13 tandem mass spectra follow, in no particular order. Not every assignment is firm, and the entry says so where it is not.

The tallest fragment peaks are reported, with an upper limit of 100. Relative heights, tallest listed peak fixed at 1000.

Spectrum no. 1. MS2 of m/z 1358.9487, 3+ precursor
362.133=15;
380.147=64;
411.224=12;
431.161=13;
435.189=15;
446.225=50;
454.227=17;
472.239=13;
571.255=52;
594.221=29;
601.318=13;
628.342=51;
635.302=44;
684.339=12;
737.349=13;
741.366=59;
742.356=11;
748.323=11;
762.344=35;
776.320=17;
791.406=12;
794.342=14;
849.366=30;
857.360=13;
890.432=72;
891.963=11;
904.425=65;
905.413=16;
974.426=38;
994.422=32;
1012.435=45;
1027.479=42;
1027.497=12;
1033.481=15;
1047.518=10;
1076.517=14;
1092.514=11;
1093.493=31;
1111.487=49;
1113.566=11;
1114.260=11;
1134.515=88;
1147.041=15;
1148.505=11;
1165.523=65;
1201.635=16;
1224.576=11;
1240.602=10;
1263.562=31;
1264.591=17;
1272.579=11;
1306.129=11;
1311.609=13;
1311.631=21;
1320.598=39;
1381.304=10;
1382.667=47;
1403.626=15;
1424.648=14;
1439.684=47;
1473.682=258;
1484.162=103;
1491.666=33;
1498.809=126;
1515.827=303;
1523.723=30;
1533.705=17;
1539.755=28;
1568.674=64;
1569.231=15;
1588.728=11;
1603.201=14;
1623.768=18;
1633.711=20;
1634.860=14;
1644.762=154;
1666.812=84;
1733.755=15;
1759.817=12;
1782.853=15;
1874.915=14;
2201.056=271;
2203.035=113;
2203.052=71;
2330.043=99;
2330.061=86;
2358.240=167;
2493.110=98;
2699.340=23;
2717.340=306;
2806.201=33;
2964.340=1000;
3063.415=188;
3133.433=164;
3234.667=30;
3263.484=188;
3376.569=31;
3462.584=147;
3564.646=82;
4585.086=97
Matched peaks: b(3)-H2O (362.133), b(3) (380.147), y(3) (411.224), internal-NPLE (454.227), internal-PTSSV (472.239), y(4) (571.255), b(5)-H2O (594.221), internal-PTSSVY (635.302), y(5) (684.339), y(12)^2 (737.349), y(6) (741.366), b(7)-H2O (794.342), y(7) (904.425), b(9)-H2O (994.422), b(9) (1012.435), b(19)-H2O^2 (1027.497), y(8) (1033.481), b(10)-H2O (1093.493), b(10) (1111.487), y(9) (1134.515), y(20)^2 (1165.523), y(10) (1263.562), y(12) (1473.682), y(27)-NH3^2 (1523.723), y(29)-NH3^2 (1623.768), y(14) (1644.762), y(15) (1759.817), y(32)^2 (1782.853), y(20) (2330.043), y(21) (2493.110), y(26) (2964.340), y(27) (3063.415), y(29) (3263.484), y(30) (3376.569), y(32) (3564.646)
Call: YTDMTSLEAVPTSSVYPTKDEDGNPLETEYGLC(cam)TYK, probability 99%
Elemental formula: C177H268N40O66S2
Observed mass: 4073.824 Da

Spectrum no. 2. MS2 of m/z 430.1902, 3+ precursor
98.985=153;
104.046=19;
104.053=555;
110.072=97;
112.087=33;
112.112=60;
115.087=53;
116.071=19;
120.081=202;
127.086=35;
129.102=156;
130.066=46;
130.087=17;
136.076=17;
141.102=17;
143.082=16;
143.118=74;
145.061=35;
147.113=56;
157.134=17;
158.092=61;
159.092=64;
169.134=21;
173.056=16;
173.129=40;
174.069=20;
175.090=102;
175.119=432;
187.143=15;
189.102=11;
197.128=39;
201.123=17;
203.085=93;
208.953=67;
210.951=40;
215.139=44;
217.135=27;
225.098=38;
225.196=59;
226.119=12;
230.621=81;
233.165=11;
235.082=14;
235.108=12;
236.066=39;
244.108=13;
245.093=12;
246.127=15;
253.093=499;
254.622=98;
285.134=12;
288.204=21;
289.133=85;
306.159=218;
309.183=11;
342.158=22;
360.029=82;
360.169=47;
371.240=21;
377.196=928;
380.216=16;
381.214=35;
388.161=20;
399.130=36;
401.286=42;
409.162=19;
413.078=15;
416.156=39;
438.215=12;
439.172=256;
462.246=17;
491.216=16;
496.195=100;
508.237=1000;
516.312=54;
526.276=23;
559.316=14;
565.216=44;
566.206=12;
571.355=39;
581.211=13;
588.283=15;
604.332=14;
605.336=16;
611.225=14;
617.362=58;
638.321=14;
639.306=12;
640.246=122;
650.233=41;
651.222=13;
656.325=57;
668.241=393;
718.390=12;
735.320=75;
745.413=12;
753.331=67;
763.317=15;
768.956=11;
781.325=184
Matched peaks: nothing assigned
Call: not identified
Observed mass: 1287.549 Da

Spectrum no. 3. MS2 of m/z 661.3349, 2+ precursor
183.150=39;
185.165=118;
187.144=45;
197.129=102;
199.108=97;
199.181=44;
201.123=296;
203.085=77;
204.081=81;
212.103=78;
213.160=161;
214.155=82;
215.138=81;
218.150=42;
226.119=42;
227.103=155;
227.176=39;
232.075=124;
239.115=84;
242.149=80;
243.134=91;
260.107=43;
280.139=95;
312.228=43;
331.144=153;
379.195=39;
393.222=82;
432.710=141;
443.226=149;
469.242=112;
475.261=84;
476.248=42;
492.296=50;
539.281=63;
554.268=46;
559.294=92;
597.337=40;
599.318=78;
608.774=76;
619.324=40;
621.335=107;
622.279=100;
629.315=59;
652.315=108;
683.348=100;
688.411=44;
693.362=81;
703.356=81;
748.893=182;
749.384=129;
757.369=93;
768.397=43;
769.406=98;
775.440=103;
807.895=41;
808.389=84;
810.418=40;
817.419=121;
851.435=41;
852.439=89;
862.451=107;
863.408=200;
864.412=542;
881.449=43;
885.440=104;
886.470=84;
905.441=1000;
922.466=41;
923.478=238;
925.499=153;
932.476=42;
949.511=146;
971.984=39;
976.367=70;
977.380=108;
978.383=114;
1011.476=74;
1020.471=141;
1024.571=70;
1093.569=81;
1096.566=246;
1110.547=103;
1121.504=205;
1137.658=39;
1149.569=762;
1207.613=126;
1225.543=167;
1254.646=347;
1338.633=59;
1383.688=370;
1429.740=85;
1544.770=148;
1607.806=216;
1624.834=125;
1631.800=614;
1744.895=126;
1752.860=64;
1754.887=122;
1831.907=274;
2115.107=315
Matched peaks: nothing assigned
Call: unknown
Observed mass: 1320.655 Da

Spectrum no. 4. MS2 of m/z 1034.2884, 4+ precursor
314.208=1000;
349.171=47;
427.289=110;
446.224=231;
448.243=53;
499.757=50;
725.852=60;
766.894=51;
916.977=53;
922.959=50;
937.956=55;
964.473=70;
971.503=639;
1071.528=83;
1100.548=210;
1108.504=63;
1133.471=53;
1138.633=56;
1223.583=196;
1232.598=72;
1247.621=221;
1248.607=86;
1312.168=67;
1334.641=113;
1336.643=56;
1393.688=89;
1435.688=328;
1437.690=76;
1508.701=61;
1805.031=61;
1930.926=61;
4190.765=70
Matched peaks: b(3) (314.208), b(4) (427.289), y(4) (446.224), y(9) (971.503), y(10) (1100.548), y(11) (1247.621), y(12) (1334.641), y(13) (1435.688)
Call: SILIPFPIIDDKLVEDTEDFALTLTSFEPEVTVSPDK, probability 60% / none of these, probability 40%
Observed mass: 4133.124 Da

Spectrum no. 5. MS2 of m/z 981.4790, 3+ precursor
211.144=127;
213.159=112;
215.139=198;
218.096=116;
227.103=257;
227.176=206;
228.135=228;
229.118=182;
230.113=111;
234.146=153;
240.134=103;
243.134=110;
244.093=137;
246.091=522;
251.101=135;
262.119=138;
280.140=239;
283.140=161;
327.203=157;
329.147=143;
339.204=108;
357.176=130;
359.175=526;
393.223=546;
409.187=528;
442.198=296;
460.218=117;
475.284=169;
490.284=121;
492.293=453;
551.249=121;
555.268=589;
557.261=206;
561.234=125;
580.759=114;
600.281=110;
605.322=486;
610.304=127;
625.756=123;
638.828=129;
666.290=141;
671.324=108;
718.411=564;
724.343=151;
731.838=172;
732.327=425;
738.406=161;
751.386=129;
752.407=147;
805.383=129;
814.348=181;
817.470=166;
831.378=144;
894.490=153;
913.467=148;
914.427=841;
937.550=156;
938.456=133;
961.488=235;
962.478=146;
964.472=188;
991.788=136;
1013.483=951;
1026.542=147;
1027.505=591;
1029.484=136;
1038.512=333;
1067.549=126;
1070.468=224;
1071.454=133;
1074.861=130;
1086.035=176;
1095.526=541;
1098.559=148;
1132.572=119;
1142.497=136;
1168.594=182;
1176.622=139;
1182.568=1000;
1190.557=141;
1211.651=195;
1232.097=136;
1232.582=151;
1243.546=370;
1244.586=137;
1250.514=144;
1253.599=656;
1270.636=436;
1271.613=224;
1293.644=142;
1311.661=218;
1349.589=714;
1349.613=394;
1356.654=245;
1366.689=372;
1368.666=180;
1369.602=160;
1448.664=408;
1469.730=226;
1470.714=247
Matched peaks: nothing assigned
Call: no confident match
Observed mass: 2941.415 Da

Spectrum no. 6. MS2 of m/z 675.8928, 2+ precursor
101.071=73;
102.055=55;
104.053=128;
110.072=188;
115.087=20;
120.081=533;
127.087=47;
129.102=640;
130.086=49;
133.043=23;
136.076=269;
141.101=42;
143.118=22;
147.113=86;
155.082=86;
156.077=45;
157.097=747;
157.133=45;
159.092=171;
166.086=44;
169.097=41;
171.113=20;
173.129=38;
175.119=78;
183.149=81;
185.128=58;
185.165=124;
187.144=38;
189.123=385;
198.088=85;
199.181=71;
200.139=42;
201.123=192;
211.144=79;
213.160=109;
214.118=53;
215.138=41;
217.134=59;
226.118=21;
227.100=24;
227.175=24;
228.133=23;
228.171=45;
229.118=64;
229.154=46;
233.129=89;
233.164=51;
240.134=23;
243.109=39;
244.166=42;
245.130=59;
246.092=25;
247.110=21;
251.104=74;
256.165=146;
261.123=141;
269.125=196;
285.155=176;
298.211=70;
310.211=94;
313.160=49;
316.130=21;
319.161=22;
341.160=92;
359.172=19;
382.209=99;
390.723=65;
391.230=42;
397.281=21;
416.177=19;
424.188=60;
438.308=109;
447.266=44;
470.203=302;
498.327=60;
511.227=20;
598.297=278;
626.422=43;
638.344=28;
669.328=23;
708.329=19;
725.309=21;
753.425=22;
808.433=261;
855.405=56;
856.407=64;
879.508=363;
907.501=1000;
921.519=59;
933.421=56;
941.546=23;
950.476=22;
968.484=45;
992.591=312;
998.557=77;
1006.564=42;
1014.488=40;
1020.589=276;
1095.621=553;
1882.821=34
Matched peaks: nothing assigned
Call: no reliable match
Observed mass: 1349.771 Da

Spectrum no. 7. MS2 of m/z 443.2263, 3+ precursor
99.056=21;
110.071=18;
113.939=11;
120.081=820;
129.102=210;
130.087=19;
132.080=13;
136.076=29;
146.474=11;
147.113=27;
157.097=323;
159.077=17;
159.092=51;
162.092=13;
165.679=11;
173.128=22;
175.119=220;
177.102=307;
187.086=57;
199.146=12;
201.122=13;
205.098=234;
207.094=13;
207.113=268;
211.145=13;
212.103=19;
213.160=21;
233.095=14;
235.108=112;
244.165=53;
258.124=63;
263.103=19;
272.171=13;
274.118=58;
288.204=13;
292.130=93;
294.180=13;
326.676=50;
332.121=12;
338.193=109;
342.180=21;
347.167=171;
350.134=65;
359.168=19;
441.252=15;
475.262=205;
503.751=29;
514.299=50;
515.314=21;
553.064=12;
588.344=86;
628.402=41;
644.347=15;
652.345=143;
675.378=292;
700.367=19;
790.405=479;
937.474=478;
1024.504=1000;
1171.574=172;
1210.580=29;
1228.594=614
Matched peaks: nothing assigned
Call: unassigned
Observed mass: 1326.657 Da

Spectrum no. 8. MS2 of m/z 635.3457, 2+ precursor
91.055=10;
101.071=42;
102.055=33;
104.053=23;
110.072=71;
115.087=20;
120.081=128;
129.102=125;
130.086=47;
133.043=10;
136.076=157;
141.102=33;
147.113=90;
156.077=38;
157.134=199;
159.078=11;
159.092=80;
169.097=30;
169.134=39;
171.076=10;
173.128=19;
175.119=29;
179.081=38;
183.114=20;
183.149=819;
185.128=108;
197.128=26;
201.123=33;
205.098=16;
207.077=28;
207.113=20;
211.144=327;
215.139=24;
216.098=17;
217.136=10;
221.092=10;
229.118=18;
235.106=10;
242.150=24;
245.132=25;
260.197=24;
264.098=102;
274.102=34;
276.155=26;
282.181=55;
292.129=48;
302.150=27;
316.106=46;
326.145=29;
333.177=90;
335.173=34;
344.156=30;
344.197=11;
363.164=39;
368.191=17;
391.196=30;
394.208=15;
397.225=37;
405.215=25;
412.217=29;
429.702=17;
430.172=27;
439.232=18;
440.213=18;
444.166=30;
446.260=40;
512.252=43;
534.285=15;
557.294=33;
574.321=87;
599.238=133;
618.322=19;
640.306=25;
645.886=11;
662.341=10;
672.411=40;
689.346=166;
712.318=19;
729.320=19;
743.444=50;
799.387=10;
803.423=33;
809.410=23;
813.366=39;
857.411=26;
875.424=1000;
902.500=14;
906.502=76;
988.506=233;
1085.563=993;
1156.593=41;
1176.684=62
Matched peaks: nothing assigned
Call: unidentified
Observed mass: 1268.677 Da

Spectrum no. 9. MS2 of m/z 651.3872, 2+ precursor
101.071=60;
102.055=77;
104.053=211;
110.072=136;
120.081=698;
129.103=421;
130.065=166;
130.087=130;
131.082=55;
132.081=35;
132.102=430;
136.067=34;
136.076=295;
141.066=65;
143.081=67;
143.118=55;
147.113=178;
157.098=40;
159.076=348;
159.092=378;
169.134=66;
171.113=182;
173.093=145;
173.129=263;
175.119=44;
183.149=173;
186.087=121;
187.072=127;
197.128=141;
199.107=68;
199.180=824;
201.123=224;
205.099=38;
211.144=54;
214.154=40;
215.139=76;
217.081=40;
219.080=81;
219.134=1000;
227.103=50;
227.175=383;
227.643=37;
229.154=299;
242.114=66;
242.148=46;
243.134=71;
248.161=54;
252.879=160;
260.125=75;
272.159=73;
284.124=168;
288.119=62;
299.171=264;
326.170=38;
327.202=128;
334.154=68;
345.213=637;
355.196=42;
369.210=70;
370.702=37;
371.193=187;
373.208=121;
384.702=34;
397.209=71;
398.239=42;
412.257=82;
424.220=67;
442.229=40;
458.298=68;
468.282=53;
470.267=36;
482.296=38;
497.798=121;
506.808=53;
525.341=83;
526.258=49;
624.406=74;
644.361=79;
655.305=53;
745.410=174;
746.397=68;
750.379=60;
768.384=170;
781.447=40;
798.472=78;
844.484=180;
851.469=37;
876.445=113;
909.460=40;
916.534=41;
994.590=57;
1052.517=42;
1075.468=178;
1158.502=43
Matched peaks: imm. E (102.055), y(1)-H2O (129.103), y(1)-NH3 (130.087), y(1) (147.113), a(2) (173.129), b(2) (201.123), y(2) (248.161), y(3)-H2O (327.202), y(3) (345.213), b(4)-H2O (369.210), y(4) (458.298), b(5)-H2O (482.296), b(8) (844.484)
Call: VTSVLESKLPTK, probability 35% / none of these, probability 65%
Observed mass: 1300.760 Da

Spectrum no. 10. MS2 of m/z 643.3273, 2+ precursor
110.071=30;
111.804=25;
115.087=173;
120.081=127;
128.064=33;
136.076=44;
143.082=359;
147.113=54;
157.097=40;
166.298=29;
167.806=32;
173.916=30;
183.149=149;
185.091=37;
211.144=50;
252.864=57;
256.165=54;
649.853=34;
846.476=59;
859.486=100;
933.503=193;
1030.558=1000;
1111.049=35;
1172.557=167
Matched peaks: nothing assigned
Call: unassigned
Observed mass: 1284.640 Da

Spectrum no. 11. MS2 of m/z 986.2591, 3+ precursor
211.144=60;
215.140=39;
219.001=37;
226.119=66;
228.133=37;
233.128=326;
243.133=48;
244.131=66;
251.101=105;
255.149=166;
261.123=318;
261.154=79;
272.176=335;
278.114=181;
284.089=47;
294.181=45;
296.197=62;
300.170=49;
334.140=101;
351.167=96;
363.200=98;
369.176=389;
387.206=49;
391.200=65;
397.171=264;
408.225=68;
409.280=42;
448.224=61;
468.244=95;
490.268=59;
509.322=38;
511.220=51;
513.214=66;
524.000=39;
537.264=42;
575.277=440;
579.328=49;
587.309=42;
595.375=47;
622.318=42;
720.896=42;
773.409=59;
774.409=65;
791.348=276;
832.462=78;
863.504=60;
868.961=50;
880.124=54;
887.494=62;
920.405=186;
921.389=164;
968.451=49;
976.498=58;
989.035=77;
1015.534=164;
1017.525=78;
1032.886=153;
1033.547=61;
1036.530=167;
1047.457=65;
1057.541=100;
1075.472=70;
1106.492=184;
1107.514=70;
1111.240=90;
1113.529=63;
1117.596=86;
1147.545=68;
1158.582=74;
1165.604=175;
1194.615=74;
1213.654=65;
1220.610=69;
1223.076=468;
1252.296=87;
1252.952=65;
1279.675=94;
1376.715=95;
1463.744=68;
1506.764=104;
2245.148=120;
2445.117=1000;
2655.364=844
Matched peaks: nothing assigned
Call: unassigned
Observed mass: 2955.755 Da

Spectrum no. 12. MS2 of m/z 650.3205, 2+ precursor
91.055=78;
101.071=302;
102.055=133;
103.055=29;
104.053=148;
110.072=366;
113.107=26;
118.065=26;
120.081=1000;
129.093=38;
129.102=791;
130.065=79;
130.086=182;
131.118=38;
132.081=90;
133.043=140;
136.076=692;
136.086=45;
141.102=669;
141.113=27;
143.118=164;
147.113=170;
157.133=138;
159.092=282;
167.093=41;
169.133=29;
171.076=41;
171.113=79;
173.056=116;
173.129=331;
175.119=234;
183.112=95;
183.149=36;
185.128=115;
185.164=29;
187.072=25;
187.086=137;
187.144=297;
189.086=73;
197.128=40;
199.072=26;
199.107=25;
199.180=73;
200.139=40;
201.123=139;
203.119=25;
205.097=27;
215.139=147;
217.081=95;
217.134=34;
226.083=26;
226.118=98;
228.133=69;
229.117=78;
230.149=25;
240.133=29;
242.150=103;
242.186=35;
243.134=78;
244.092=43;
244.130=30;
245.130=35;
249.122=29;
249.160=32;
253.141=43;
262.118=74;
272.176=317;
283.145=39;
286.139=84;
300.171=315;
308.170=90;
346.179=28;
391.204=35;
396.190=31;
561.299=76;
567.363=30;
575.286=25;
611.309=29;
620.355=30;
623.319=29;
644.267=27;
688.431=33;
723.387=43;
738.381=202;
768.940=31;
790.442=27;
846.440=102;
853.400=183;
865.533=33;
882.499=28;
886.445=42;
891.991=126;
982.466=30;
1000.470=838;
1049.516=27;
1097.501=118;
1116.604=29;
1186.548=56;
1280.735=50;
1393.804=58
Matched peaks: nothing assigned
Call: not identified
Observed mass: 1298.626 Da

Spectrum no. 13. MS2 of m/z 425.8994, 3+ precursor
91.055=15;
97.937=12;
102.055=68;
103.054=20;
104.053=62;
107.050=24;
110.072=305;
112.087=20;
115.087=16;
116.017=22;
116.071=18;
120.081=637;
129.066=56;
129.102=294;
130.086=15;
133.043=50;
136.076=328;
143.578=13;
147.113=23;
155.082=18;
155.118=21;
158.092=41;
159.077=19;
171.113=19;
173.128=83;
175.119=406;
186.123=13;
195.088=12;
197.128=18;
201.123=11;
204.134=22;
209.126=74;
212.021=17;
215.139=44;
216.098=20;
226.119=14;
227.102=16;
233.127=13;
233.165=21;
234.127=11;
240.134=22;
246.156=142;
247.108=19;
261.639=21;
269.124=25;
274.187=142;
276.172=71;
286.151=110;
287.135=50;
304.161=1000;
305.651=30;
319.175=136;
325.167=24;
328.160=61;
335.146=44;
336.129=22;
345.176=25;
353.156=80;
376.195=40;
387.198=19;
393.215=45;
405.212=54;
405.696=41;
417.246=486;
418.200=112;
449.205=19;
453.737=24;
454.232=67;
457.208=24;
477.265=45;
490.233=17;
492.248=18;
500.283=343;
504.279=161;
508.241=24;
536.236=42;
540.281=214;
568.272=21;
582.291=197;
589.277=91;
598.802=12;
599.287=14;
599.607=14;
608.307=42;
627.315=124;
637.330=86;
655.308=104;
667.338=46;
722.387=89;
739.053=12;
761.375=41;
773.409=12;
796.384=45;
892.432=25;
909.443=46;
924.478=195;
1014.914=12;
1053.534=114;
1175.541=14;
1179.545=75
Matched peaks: nothing assigned
Call: no reliable match
Observed mass: 1274.676 Da

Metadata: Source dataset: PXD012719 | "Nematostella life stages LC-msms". The sample was obtained from Nematostella vectensis. enzyme=trypsin. Tandem mass spectra were obtained on Q Exactive. Fragment m/z values are singly charged equivalents where a charge could be assigned, and as recorded otherwise.